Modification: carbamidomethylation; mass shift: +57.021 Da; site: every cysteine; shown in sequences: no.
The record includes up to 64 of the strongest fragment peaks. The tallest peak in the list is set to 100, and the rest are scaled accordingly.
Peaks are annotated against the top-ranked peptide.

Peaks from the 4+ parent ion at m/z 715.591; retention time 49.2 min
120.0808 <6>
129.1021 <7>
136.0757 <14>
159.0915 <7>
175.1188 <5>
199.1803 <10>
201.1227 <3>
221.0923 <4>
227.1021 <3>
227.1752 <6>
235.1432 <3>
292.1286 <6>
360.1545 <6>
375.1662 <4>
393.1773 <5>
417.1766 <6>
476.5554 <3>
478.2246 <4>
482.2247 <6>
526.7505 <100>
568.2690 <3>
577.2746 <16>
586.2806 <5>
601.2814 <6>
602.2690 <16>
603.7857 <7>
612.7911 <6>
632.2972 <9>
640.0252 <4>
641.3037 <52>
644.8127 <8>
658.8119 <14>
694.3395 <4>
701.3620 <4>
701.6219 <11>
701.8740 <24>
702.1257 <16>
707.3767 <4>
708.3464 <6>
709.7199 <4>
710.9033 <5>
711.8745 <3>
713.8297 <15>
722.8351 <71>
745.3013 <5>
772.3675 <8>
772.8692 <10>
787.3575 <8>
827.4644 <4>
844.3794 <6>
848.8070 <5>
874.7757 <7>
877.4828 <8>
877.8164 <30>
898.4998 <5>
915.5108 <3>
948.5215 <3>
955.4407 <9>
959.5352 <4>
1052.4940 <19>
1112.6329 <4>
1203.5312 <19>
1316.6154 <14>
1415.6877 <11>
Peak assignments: y1 +R at 175.1188, y6 at 745.3013, y8 +PL at 955.4407, y8++ at 478.2246, y9 +P at 1052.4940, y9++ at 526.7505, y10++ +T at 577.2746, y11++ +A at 612.7911, y12++ +G at 641.3037, y13++ +Y at 722.8351, y13+++ at 482.2247, y14++ +V at 772.3675, b5 at 601.2814, b6 +W at 787.3575, b7 +G at 844.3794, b10 +PFD at 1203.5312, b10++ at 602.2690, b11 +L at 1316.6154, b11++ at 658.8119, b12 +V at 1415.6877, b12++ at 708.3464, y10-H2O++ at 568.2690, y11-H2O++ at 603.7857, y12-H2O++ at 632.2972, y13-H2O++ at 713.8297, b2-NH3 at 227.1021, internal YG at 221.0923, internal YGA at 292.1286, internal PFD at 360.1545, internal YGAT at 393.1773, internal GPFD at 417.1766, imm(F) at 120.0808, imm(Y) at 136.0757, imm(W) at 159.0915, y14++ isotope at 772.8692
Candidate: KDVEEWGPFDLVYGATPPLGHTCDR - 0.99
Mods: only the fixed ones; Calculated monoisotopic mass: 2858.3334 Da; Explained intensity: 72%; Order taken from the database: K1-E5, P8-D10, P18-L19, G20-D24

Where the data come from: Conditions of this sample: run type: standard. Fragmentation technique: HCD. Source: synthetic peptides.